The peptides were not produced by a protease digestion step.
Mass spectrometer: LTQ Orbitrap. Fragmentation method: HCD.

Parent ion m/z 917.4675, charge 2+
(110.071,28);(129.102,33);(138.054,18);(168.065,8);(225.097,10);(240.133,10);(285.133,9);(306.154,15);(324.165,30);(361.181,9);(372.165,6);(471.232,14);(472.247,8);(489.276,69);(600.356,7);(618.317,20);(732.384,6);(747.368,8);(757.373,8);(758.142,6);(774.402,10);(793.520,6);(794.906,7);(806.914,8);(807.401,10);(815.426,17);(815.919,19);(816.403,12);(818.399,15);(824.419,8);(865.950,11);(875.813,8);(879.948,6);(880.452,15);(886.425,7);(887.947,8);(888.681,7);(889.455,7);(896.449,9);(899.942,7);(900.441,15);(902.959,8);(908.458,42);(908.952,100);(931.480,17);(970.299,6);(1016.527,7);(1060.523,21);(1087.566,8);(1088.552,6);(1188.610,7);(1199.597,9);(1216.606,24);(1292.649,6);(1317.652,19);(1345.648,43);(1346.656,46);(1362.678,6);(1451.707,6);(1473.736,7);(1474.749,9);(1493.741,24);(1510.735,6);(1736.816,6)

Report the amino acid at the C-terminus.
G, that is, glycine.

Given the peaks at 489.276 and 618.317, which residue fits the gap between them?
The gap equals 129.041 and corresponds to glutamate (E), which has a residue mass of 129.043.

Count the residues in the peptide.
The peptide is 15 residues long.

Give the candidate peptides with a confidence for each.
VSHFFRELAEEKREG (firm)

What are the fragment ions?
110.071: immonium H
225.097: int. SH
285.133: int. HF
306.154: b3-H2O
324.165: b3
361.181: y3
372.165: int. SHF
471.232: b4
472.247: y4-NH3
489.276: y4
618.317: y5
757.373: b6-NH3
774.402: b6
806.914: b13-NH3²⁺
815.426: b13²⁺
818.399: y7
824.419: y13²⁺
879.948: b14²⁺
886.425: b7-NH3
908.458: precursor-H2O²⁺
908.952: precursor-NH3²⁺
931.480: y8
1016.527: b8
1060.523: y9
1087.566: b9
1188.610: a10
1216.606: b10
1317.652: a11
1345.648: b11
1346.656: y11-NH3
1473.736: b12
1474.749: b12 13C
1493.741: y12-NH3

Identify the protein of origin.
Ferritin light chain (FTL, P02792), residues 48 to 62.

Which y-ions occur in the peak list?
y3, y4, y5, y7, y8, y9 and y13.